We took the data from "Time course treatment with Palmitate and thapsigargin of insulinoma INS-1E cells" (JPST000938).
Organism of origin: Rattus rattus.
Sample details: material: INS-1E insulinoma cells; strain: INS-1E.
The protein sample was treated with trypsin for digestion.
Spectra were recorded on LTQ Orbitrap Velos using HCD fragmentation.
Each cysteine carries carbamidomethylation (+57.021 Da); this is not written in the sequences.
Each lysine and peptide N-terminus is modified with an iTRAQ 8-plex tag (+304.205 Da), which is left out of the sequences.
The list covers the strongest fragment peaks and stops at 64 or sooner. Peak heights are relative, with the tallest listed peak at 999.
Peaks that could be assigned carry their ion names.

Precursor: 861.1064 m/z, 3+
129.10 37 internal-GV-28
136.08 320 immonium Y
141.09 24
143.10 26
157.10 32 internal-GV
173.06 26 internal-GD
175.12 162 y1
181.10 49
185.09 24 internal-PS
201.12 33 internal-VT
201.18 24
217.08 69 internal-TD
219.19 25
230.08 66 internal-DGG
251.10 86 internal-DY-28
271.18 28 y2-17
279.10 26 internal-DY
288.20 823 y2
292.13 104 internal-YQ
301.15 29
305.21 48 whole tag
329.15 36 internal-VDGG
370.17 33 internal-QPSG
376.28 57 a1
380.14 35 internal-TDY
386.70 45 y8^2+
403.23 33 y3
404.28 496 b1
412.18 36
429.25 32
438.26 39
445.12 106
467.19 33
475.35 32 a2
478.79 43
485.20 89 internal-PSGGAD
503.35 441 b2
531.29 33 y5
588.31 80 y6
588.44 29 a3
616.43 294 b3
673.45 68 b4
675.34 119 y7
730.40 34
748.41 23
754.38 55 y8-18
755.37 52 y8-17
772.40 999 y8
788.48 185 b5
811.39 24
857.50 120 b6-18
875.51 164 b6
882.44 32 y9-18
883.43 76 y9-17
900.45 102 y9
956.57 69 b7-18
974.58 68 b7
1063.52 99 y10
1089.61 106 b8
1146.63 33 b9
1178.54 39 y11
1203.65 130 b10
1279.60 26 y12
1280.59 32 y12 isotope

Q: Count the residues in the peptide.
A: Number of residues: 23.

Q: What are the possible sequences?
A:
1. VVLGDSVDGGVTDYQPSGGADIR (almost certain)